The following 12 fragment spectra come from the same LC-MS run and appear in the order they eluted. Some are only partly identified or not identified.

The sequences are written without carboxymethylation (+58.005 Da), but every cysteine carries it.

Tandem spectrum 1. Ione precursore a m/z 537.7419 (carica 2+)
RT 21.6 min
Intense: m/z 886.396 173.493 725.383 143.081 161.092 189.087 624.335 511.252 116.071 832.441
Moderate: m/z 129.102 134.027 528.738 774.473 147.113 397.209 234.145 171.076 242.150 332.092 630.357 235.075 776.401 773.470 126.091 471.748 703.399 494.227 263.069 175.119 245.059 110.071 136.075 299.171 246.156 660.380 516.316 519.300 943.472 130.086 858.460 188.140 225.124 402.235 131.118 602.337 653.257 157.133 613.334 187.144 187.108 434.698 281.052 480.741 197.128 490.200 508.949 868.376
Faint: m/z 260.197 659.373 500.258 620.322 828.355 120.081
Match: STCTINYSK, 0.99
Bond coverage: 8 of 8
Identified fragments:
mz,ion
147.113,y1
234.145,y2
397.209,y3
511.252,y4
624.335,y5
725.383,y6
886.396,y7
494.227,y8++
189.087,b2
129.102,y1-H2O
130.086,y1-NH3
434.698,y7-H2O++
171.076,b2-H2O
332.092,b3-H2O
161.092,a2
528.738,p-H2O++
235.075,TC-CO internal
245.059,TC-H2O internal
263.069,TC internal
490.200,CTIN internal
136.075,Y immonium

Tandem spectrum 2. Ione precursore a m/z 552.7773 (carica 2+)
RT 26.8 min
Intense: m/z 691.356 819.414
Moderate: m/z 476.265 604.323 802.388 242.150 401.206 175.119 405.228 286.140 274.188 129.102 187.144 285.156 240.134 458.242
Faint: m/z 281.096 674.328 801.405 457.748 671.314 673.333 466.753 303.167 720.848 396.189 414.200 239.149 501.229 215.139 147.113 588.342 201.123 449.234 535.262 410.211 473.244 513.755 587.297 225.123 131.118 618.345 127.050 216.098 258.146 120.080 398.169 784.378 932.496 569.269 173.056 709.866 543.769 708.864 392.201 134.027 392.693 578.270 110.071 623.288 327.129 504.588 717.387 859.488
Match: GDLQSQAMVR, 0.99
Bond coverage: 8 of 9
Identified fragments:
mz,ion
175.119,y1
274.188,y2
405.228,y3
476.265,y4
604.323,y5
691.356,y6
819.414,y7
410.211,y7++
932.496,y8
466.753,y8++
173.056,b2
286.140,b3
414.200,b4
501.229,b5
587.297,y5-NH3
674.328,y6-NH3
801.405,y7-H2O
802.388,y7-NH3
401.206,y7-H2O++
457.748,y8-H2O++
458.242,y8-NH3++
396.189,b4-H2O
258.146,a3
543.769,p-H2O++
216.098,QS internal
242.150,LQ internal

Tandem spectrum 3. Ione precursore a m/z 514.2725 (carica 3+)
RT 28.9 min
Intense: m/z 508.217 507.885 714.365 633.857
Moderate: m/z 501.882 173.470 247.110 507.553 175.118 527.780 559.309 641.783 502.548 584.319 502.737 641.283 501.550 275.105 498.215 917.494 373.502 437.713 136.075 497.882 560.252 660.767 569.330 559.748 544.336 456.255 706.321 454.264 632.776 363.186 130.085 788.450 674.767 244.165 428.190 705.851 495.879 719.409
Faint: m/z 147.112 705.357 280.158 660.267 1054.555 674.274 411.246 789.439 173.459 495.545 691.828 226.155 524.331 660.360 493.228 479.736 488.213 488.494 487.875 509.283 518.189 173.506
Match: LCVLHEKTPVSEK, 0.99
Bond coverage: 10 of 12
Identified fragments:
mz,ion
147.112,y1
363.186,y3
559.309,y5
280.158,y5++
660.360,y6
788.450,y7
917.494,y8
1054.555,y9
527.780,y9++
584.319,y10++
633.857,y11++
714.365,y12++
275.105,b2
130.085,y1-NH3
705.357,y12-H2O++
705.851,y12-NH3++
247.110,a2

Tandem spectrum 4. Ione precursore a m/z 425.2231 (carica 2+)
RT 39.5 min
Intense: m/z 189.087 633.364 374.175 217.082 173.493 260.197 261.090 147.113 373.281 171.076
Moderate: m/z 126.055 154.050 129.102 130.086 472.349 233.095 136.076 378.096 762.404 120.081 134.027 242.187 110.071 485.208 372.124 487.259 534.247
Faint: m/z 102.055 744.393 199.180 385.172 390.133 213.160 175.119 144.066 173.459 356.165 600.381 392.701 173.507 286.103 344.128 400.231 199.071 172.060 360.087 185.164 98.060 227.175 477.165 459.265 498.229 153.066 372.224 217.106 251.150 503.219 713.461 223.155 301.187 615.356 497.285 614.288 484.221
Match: SECVLLK, 0.99
Bond coverage: 6 of 6
Identified fragments:
mz,ion
147.113,y1
260.197,y2
373.281,y3
472.349,y4
633.364,y5
762.404,y6
217.082,b2
378.096,b3
477.165,b4
129.102,y1-H2O
130.086,y1-NH3
242.187,y2-H2O
744.393,y6-H2O
199.071,b2-H2O
360.087,b3-H2O
189.087,a2
185.164,VL-CO internal
199.180,LL-CO internal
213.160,VL internal
227.175,LL internal
233.095,CV-CO internal
261.090,CV internal
372.124,ECV-H2O internal
374.175,CVL internal
390.133,ECV internal
487.259,CVLL internal
503.219,ECVL internal
102.055,E immonium

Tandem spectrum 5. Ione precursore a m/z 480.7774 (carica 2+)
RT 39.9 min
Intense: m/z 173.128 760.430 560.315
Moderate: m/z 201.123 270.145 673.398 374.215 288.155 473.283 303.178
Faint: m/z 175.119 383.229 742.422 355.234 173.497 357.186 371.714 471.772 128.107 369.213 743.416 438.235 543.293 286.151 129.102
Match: SISISVAGAR, 0.99
Bond coverage: 7 of 9
Identified fragments:
mz,ion
175.119,y1
303.178,y3
374.215,y4
473.283,y5
560.315,y6
673.398,y7
760.430,y8
201.123,b2
288.155,b3
286.151,y3-NH3
357.186,y4-NH3
543.293,y6-NH3
742.422,y8-H2O
371.714,y8-H2O++
270.145,b3-H2O
383.229,b4-H2O
173.128,a2
471.772,p-H2O++

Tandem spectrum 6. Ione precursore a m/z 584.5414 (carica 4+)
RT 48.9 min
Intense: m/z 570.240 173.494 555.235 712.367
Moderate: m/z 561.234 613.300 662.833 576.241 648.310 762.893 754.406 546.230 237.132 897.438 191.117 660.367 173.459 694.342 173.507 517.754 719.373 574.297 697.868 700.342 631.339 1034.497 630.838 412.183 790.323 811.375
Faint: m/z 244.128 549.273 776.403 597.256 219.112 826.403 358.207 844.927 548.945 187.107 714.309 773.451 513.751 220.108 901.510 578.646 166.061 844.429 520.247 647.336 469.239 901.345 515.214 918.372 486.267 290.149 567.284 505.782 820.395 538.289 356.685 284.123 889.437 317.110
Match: VHPGEQYTYILHANPEQGPGK, 0.99
Bond coverage: 12 of 20
Identified fragments:
mz,ion
358.207,y4
486.267,y5
712.367,y7
356.685,y7++
826.403,y8
897.438,y9
1034.497,y10
517.754,y10++
574.297,y11++
630.838,y12++
762.893,y14++
844.429,y15++
700.342,y19+++
237.132,b2
520.247,b5
648.310,b6
811.375,b7
187.107,y2-NH3
469.239,y5-NH3
694.342,y7-H2O
284.123,PGE internal
412.183,PGEQ internal
631.339,y12++ isotope
844.927,y15++ isotope

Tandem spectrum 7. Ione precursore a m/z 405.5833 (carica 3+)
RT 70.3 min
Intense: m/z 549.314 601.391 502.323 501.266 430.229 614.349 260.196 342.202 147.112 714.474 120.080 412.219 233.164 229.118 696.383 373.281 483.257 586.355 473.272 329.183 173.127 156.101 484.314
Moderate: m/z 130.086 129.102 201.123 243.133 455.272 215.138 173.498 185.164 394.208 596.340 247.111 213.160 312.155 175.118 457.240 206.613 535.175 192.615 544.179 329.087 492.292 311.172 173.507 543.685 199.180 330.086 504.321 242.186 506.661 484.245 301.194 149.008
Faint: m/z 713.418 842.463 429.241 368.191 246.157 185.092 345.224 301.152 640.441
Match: LLSGGSVLDIIK, 0.90
Bond coverage: 4 of 11
Identified fragments:
mz,ion
147.112,y1
260.196,y2
373.281,y3
601.391,y5
614.349,b7
842.463,b9
129.102,y1-H2O
130.086,y1-NH3
242.186,y2-H2O
596.340,b7-H2O
199.180,a2
586.355,a7
301.152,GGSV internal
342.202,LDI internal

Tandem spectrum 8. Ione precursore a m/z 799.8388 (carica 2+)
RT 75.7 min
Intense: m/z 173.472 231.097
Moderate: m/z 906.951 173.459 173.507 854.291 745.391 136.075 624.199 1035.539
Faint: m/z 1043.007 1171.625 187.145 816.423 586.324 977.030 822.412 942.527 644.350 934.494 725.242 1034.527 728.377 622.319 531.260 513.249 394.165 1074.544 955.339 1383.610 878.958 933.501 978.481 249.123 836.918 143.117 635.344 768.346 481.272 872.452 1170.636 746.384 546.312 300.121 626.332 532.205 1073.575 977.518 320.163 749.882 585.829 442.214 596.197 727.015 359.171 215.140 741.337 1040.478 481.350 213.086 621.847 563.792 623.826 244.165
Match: MVQTALTPDSCYPD, 0.90
Bond coverage: 6 of 13
Protein: Joining chain of multimeric IgA and IgM (JCHAIN, A0A8D0VP72)
Identified fragments:
mz,ion
231.097,y2
394.165,y3
854.291,y7
955.339,y8
359.171,b3
531.260,b5
644.350,b6
745.391,b7
213.086,y2-H2O
624.199,y5-H2O
442.214,b4-H2O
513.249,b5-H2O
626.332,b6-H2O
728.377,b7-NH3
300.121,PDS internal
136.075,Y immonium

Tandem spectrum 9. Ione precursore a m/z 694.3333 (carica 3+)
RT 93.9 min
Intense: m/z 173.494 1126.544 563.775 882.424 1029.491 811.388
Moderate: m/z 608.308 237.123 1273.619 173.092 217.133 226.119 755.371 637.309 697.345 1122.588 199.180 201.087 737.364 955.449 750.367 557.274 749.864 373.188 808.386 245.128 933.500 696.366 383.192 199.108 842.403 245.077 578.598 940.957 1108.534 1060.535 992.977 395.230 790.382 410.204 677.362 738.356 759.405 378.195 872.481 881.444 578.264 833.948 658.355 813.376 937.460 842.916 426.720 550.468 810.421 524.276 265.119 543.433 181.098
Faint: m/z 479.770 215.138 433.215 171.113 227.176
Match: AEPTPSPQFPFADTAETFK, 0.99
Bond coverage: 10 of 18
Identified fragments:
mz,ion
395.230,y3
524.276,y4
696.366,y6
811.388,y7
882.424,y8
1029.491,y9
1126.544,y10
563.775,y10++
1273.619,y11
637.309,y11++
749.864,y13++
940.957,y17++
201.087,b2
808.386,b8
955.449,b9
1108.534,y10-H2O
790.382,b8-H2O
173.092,a2
171.113,PT-CO internal
181.098,PT-H2O internal
199.108,PT internal
217.133,FP-CO internal
226.119,PQ internal
245.128,FP internal
373.188,PQF internal
383.192,PTPS internal
410.204,PSPQ internal
557.274,PSPQF internal
608.308,PTPSPQ internal
750.367,y13++ isotope

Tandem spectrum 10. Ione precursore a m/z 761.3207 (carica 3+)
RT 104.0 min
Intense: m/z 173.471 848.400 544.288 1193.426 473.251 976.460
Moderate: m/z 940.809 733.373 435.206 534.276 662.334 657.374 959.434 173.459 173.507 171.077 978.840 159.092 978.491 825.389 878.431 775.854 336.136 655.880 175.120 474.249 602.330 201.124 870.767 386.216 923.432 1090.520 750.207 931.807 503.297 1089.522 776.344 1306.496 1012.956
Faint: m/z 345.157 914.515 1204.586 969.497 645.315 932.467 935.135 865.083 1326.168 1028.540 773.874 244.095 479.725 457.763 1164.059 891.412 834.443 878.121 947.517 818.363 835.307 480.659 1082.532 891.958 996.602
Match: WGTVCDDGWDIQDAQVVCR, 0.99
Bond coverage: 12 of 18
Identified fragments:
mz,ion
175.120,y1
336.136,y2
435.206,y3
534.276,y4
662.334,y5
733.373,y6
848.400,y7
976.460,y8
1204.586,y10
345.157,b3
835.307,b7
1193.426,b10
1306.496,b11
645.315,y5-NH3
959.434,y8-NH3
479.725,y8-H2O++
159.092,W immonium

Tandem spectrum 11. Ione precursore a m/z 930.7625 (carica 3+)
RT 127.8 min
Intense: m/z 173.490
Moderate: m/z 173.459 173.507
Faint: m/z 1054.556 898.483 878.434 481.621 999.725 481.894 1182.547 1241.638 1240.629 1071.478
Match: AFEEQLQSWCQAAGEGVTFEFVQK, 0.60; or other, 0.40
Identified fragments:
mz,ion
898.483,y7
1054.556,y9
1240.629,y11
1241.638,y11 isotope

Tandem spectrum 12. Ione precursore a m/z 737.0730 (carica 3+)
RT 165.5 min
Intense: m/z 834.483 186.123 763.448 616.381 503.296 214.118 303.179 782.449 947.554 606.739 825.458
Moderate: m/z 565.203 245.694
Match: NVIFSPLSVSM(+15.99)ALAFLSLGAR, 0.90
Bond coverage: 7 of 20
Identified fragments:
mz,ion
303.179,y3
503.296,y5
616.381,y6
763.448,y7
834.483,y8
947.554,y9
214.118,b2
186.123,a2

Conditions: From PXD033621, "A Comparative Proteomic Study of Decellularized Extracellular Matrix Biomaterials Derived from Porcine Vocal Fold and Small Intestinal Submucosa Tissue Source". The sample comes from Sus scrofa. Sample details: material: vocal fold; treatment: native (not decellularized). Proteins were proteolysed with trypsin. Acquisition instrument: Orbitrap Fusion.